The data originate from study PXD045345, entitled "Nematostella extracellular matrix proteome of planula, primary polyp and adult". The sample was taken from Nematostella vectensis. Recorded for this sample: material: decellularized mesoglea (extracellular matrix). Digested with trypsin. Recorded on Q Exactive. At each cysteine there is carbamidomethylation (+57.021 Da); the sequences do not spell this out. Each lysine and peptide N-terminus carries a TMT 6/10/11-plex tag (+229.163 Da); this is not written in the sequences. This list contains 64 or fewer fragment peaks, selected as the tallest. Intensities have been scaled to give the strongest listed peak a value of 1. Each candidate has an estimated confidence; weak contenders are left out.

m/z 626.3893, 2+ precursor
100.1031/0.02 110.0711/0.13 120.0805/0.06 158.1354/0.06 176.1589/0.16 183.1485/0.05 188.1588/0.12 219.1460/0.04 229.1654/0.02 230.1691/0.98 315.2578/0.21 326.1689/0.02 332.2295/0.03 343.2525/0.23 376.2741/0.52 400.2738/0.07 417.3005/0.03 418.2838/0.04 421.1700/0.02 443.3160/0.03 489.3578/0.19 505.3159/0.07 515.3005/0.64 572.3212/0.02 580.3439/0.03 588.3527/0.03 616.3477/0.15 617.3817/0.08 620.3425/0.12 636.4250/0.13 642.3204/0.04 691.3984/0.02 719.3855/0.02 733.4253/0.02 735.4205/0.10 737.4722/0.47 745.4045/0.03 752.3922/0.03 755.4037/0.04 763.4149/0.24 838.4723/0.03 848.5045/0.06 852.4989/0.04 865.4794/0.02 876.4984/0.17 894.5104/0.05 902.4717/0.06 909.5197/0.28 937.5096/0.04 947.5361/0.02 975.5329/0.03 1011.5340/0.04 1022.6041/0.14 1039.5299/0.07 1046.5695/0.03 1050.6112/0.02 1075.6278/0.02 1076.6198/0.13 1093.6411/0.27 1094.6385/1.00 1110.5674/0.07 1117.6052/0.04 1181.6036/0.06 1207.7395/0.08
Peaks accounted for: y1 +K at 376.2741, y2 +I at 489.3578, y3 +F at 636.4250, y4 +T at 737.4722, y5 +D at 852.4989, y6 +G at 909.5197, b1 +L at 343.2525, b2 +G at 400.2738, b3 +D at 515.3005, b4 +T at 616.3477, b5 +F at 763.4149, b6 +I at 876.4984, b5-H2O at 745.4045, a1 at 315.2578, a4 at 588.3527, a5 at 735.4205, a6 at 848.5045, p-H2O++ at 617.3817, int GDTF at 421.1700, Imm-F at 120.0805, cleaved tag at 230.1691
Match: LGDTFIK [very strong]
Chemical formula: C53[13C]8H100N10[15N]2O15; Calculated monoisotopic mass: 1250.7640 Da; Precursor mass error: +0.0 ppm; Explained intensity: 58%; Bond coverage: 6 of 6; Species: Nematostella vectensis; Observed mass: 1250.764 Da